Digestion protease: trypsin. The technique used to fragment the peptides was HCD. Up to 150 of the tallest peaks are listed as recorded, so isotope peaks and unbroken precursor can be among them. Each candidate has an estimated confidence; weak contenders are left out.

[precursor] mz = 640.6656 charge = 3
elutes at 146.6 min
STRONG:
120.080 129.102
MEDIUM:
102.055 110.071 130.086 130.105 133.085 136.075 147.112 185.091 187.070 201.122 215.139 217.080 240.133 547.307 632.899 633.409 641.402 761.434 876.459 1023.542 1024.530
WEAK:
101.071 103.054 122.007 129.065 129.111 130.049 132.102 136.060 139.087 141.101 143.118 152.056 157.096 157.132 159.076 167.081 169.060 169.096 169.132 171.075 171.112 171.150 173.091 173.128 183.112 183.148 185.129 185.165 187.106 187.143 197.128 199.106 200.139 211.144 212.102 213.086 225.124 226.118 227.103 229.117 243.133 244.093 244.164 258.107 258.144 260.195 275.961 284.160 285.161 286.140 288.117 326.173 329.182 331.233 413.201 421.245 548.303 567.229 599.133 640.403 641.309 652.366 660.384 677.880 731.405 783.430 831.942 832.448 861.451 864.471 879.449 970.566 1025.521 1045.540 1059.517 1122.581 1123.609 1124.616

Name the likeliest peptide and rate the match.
{"EGAPSVEKVFDTISEALK": "probable"}

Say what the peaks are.
a1	102.06
F immonium	120.08
y1-H2O	129.10
y1-NH3	130.09
y1	147.11
a2	159.08
b2-H2O	169.06
b2	187.07
internal GAP	226.12
b3	258.11
y2	260.20
internal PSV	284.16
internal SEA	288.12
y3	331.23
internal PSVE	413.20
y5	547.31
y6	660.38
y7	761.43
y14++	783.43
y15++	831.94
y15++ 13C	832.45
y8	876.46
b9-H2O	879.45
y9	1023.54
y10	1122.58

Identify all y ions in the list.
y1, y2, y3, y5, y6, y7, y8, y9, y10, y14 and y15.

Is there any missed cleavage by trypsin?
missed=1; after K8.

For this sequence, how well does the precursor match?
Error in ppm: -7.2 (calculated m/z 640.6702).

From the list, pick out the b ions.
b2 and b3.